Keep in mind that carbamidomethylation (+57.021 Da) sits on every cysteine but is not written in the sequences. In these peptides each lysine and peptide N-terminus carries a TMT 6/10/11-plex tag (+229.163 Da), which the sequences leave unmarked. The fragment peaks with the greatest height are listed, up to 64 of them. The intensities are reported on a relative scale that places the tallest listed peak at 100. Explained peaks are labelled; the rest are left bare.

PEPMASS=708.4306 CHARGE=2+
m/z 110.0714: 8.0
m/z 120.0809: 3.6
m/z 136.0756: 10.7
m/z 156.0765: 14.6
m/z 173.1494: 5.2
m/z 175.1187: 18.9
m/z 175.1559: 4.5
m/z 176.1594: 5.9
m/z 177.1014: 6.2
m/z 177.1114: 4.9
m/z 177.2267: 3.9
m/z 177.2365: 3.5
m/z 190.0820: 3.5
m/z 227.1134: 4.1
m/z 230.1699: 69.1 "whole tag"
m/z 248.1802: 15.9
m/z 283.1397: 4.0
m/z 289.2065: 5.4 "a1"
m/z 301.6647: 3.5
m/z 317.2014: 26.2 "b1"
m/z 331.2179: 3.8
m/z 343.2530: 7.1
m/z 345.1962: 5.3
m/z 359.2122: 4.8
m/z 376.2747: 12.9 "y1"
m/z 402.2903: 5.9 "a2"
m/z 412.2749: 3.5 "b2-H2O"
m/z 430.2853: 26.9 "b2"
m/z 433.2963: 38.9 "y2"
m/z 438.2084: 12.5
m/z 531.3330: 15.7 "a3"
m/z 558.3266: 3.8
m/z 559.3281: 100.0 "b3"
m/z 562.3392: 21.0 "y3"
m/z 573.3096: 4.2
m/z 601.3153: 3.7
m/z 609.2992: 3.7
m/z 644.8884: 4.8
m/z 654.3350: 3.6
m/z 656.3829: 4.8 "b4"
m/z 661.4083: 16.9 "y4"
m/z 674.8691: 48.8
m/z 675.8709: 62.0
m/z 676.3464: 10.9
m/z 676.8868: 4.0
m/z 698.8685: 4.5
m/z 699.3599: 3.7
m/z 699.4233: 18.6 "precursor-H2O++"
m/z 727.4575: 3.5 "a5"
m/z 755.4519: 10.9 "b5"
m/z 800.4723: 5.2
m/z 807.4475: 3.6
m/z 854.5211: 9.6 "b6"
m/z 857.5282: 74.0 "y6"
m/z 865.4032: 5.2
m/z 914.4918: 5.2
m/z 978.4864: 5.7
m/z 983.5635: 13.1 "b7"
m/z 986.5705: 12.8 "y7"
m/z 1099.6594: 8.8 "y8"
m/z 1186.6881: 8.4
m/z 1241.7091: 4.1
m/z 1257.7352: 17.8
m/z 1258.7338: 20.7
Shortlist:
1) SLEPVVEGK (near certain)
Mods: only the fixed ones | Chemical formula: C58[13C]8H112N12[15N]2O19 | Monoisotopic mass: 1414.8437 Da | Bonds covered: 8 of 8 | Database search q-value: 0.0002 | Measured neutral mass: 1414.847 Da | Order not shown by the fragments: none

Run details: Organism: Oceanidesulfovibrio marinus. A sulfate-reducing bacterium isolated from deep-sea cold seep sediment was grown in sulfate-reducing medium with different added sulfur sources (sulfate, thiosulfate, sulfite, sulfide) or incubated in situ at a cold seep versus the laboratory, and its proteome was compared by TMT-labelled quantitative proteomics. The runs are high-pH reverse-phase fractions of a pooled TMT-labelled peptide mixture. Recorded for this sample: run type: fraction series; strain: CS1; material: cells. Enzyme used for proteolysis: trypsin. The mass spectrometer used was Q Exactive Plus, with HCD as the fragmentation method.